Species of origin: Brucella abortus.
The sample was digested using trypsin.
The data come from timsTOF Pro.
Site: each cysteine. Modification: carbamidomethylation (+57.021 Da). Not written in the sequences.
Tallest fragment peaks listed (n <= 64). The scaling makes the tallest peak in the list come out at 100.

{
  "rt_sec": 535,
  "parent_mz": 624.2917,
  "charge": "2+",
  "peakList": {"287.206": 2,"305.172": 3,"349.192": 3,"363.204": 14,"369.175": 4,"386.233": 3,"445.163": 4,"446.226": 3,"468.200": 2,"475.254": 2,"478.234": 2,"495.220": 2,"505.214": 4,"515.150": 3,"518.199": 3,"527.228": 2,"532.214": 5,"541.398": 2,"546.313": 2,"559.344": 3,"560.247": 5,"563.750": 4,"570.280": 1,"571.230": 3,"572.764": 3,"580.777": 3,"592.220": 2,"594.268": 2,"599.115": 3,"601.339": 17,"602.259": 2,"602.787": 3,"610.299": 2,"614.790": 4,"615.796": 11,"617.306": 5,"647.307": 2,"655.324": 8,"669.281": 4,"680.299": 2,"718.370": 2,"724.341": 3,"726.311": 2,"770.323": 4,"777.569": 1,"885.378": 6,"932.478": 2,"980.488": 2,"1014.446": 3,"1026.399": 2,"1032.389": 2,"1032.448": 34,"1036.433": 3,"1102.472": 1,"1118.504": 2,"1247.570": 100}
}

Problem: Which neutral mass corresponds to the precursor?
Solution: Result 1246.569 Da; calc: (m/z − 1.00728) × 2.

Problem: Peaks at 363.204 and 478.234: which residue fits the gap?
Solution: Peak-to-peak difference 115.030; matches aspartate (D), residue mass 115.027.

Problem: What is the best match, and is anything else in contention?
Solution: SKFDN(deam)KYGCK (confidence 99%)

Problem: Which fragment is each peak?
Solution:
| m/z | ion |
|---|---|
| 527.228 | y4+ |
| 655.324 | y5+ |
| 885.378 | y7+ |
| 1032.448 | y8+ |
| 580.777 | y9++ |
| 363.204 | b3+ |
| 478.234 | b4+ |
| 1014.446 | y8-H2O+ |
| 1247.570 | prec+ |

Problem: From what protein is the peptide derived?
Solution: Adenosylhomocysteinase (ahcY, Q57AG3), residues 223 to 232.

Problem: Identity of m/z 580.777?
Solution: The peak at m/z 580.777 is assigned to y9++, which represents the last 9 residues (KFDNKYGCK), charge 2+.